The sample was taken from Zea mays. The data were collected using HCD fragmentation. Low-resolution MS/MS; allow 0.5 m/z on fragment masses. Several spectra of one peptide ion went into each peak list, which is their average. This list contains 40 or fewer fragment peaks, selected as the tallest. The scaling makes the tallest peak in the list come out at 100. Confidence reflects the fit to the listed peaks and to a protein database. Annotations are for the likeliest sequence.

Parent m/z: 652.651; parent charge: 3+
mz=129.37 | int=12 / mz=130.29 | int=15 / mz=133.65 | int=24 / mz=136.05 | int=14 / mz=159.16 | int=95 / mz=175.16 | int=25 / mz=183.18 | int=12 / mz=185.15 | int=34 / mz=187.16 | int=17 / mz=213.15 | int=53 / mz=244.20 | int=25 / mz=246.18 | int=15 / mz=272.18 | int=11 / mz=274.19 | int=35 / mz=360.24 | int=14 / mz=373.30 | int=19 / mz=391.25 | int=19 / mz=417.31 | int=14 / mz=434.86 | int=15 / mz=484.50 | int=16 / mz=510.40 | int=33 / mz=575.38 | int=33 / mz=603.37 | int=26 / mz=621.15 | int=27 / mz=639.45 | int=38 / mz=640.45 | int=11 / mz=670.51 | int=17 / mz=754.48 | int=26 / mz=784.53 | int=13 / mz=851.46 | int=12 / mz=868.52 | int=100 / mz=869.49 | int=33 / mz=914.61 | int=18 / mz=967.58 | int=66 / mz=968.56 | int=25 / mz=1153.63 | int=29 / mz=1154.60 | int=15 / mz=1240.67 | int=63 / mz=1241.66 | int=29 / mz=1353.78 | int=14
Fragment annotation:
175.16  y1 +R
274.19  y2 +V
373.30  y3 +V
187.16  y3(2+)
510.40  y4 +H
639.45  y5 +E
754.48  y6 +D
868.52  y7 +N
434.86  y7(2+)
967.58  y8 +V
484.50  y8(2+)
1153.63  y9 +W
1240.67  y10 +S
621.15  y10(2+)
1353.78  y11 +I
213.15  b2 +PD
360.24  b3 +F
417.31  b4 +G
603.37  b5 +W
851.46  y7-NH3
185.15  a2
575.38  a5
159.16  Imm-W
640.45  y5 isotope
869.49  y7 isotope
968.56  y8 isotope
1154.60  y9 isotope
1241.66  y10 isotope
Suggested sequence: PDFGWISWVNDEHVVR
Certainty: 99%
Modified residues: none | Chemical formula: C91H126N24O25 | Explained intensity: 82% | Cleavages seen: 14 of 15